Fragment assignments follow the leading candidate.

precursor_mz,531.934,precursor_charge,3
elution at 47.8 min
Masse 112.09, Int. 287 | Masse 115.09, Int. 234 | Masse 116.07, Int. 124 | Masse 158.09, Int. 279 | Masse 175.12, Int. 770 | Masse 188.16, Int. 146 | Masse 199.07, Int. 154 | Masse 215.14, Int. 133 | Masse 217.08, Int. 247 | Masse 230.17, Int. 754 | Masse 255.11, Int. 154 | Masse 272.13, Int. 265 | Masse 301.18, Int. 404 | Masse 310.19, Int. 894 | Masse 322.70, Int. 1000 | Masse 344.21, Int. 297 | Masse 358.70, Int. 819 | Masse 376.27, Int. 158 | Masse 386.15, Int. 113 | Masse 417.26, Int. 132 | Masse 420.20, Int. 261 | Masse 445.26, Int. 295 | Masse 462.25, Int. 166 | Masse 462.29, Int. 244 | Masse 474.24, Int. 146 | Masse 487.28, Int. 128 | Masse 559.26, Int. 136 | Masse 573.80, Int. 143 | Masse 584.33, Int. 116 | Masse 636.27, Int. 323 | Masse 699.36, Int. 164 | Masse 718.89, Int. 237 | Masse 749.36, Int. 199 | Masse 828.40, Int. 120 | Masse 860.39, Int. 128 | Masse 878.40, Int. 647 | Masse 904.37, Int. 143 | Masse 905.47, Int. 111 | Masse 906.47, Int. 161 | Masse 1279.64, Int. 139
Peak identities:
175.12 y1
420.20 y3
636.27 y5
749.36 y6
878.40 y7
344.21 b1
445.26 b2
301.18 b3++
358.70 b4++
158.09 y1-NH3
272.13 y2-NH3
860.39 y7-H2O
584.33 b3-NH3
699.36 b4-NH3
828.40 b5-NH3
417.26 a2
199.07 internal-SE-H2O
217.08 internal-SE
112.09 imm R-NH3
230.17 cleaved tag
Possible identities:
- [TMT6plex]-NTRN[Deamidated]EISEMNR, firm, 99%
Theoretical neutral mass: 1592.7780 Da
Matched intensity: 59%
Bonds covered: 8 of 10
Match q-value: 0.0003
Species: Homo sapiens
Neutral mass: 1592.780 Da

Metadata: The sample was sourced from Homo sapiens. Recorded for this sample: strain: KKU-213; material: biliary tract cancer cells; extract: whole proteome. Digested with trypsin. Instrument used: Q Exactive.